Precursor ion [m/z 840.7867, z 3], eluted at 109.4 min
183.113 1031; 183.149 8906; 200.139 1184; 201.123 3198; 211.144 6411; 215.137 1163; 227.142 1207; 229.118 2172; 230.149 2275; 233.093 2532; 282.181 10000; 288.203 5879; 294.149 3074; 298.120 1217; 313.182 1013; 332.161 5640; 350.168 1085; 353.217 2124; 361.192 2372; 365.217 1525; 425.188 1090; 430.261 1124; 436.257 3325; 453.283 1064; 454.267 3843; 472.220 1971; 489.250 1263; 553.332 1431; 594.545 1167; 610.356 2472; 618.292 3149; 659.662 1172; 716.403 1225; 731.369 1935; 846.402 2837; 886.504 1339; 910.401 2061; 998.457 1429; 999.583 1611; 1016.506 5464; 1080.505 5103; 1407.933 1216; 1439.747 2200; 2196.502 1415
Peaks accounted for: y2-CH4SO at 230.149; b2-H2O at 233.093; int(PIA) at 282.181; y2 at 294.149; b3-H2O at 332.161; b3 at 350.168; int(PIAA) at 353.217; y3-CH4SO at 361.192; y3 at 425.188; y4-CH4SO at 489.250; y5-CH4SO at 618.292; b7-H2O at 716.403; y7-CH4SO at 846.402; b9-H2O at 886.504; y7 at 910.401; b10-H2O at 999.583; y9-CH4SO at 1016.506; y9 at 1080.505; y14-CH4SO at 1439.747
Top candidate: YSVLTAVGLLPIAAAGLDIEQMM(ox)K
Estimated probability: 0.55
Neutral mass: 2519.338 Da

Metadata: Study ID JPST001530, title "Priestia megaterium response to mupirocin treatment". Species: Priestia megaterium NBRC 15308 = ATCC 14581. Proteins were proteolysed with trypsin. Spectrometer: Q Exactive.